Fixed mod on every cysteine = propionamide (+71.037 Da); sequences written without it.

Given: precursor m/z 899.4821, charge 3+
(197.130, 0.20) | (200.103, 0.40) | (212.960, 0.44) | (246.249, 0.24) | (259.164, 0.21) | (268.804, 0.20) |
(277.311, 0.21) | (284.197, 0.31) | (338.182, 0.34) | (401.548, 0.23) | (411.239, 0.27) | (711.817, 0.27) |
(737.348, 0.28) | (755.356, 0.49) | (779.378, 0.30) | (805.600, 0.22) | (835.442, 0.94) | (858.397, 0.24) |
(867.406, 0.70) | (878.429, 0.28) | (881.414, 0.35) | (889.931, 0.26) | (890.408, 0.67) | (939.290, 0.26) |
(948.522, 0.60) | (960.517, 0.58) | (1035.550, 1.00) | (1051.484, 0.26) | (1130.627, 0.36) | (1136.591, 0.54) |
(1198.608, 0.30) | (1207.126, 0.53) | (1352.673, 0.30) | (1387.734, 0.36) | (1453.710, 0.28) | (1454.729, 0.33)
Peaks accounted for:
338.182	y2+ +YR
835.442	y7+
948.522	y8+ +L
1035.550	y9+ +S
1136.591	y10+ +T
1352.673	y12+ +DT
1453.710	y13+ +T
1207.126	y22++
284.197	b3+ +VAI
960.517	b9+
1130.627	b11+ +AV
1198.608	y22-NH3++
200.103	QA internal
Potential peptides:
1. VAIPNRPPDAVLTDTTSLNQAALYR: probable
Calculated mass: 2695.4293 Da
Matched intensity: 47%
Bond coverage: 10 of 24
Peptide ends: one end was not made by the enzyme

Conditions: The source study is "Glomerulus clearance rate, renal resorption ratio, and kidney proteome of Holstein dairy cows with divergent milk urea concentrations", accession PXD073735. The sample originates from Bos taurus. Recorded for this sample: strain: German Holstein; material: kidney cortex and medulla; medium: total mixed ration, 15% crude protein. Proteolysis: trypsin. Spectrometer: Q Exactive HF.